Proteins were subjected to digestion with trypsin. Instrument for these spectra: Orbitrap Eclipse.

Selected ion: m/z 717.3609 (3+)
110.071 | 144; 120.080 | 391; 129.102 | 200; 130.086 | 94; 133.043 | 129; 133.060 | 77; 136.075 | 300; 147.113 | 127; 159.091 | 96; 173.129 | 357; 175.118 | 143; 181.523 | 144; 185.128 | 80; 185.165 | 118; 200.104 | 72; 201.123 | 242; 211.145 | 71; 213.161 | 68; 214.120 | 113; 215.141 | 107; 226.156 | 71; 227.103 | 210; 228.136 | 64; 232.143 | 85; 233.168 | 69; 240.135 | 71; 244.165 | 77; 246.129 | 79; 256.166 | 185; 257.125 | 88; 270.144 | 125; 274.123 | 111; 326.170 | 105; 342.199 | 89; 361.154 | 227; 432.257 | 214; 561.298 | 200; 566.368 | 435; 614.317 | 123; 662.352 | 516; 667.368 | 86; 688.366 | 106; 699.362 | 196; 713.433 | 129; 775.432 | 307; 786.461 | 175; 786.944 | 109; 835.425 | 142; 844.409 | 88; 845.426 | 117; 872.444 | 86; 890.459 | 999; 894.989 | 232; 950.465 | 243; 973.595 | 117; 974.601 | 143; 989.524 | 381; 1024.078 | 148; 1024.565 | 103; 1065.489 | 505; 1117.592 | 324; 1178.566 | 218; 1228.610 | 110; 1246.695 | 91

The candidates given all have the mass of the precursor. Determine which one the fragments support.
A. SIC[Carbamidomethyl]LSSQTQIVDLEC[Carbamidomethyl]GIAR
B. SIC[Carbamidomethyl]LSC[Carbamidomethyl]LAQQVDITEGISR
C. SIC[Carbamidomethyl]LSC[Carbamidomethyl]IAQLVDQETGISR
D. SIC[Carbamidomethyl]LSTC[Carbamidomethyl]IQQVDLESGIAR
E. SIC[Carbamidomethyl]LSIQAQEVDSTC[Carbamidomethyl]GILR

Candidate B, SIC[Carbamidomethyl]LSC[Carbamidomethyl]LAQQVDITEGISR. b and y ion matches: 3 for A, 10 for B, 6 for C, 3 for D and 3 for E.

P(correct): 99%
Interpreted peaks: 133.043 is imm(C(cam)) | 173.129 is a2 | 175.118 is y1 | 201.123 is b2 | 361.154 is b3 | 432.257 is y4 | 561.298 is y5 | 614.317 is y11-H2O^2+ | 662.352 is y6 | 775.432 is y7 | 872.444 is y8-H2O | 890.459 is y8 | 989.524 is y9 | 1117.592 is y10 | 1228.610 is y11-NH3